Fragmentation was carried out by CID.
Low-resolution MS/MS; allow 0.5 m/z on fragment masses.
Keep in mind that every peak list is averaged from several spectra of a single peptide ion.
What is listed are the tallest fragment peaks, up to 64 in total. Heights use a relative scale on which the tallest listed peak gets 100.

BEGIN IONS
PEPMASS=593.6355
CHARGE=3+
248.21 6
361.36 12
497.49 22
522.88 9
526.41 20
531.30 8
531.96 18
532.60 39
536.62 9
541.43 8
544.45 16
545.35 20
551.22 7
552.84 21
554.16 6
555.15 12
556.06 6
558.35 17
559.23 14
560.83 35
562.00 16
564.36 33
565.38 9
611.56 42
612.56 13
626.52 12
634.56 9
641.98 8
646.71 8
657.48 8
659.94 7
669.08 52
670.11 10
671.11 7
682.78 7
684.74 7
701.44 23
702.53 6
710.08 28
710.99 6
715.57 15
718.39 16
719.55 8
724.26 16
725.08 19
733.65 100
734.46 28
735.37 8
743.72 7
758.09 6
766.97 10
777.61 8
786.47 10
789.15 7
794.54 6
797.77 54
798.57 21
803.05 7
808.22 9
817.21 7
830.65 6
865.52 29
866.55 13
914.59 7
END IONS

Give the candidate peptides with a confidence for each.
ANKEDVEKFQNDLTK
Conf.: 99%
Not ruled out: none

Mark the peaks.
248.21 -> y2, 361.36 -> y3, 718.39 -> y6, 865.52 -> y7, 497.49 -> y8 2+, 611.56 -> y10 2+, 669.08 -> y11 2+, 733.65 -> y12 2+, 797.77 -> y13 2+, 558.35 -> b5, 657.48 -> b6, 786.47 -> b7, 914.59 -> b8, 531.30 -> b9 2+, 710.08 -> b12 2+, 817.21 -> b14 2+, 719.55 -> y6 isotope, 866.55 -> y7 isotope

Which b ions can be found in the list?
b5, b6, b7, b8, b9, b12 and b14.